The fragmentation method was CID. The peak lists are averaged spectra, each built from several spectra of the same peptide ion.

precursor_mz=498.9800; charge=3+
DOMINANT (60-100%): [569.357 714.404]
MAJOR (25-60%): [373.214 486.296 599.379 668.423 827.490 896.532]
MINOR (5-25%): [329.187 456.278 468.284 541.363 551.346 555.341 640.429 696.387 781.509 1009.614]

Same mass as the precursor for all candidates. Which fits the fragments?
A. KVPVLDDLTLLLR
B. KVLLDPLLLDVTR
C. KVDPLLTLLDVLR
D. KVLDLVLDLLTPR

Answer: D

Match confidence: very high, 99%
Ions assigned:
| m/z | ion |
|---|---|
| 373.214 | y3 |
| 456.278 | b4 |
| 468.284 | y4-H2O |
| 486.296 | y4 |
| 541.363 | a5 |
| 551.346 | b5-H2O |
| 569.357 | b5 |
| 599.379 | y5 |
| 640.429 | a6 |
| 668.423 | b6 |
| 696.387 | y6-H2O |
| 714.404 | y6 |
| 781.509 | b7 |
| 827.490 | y7 |
| 896.532 | b8 |
| 1009.614 | b9 |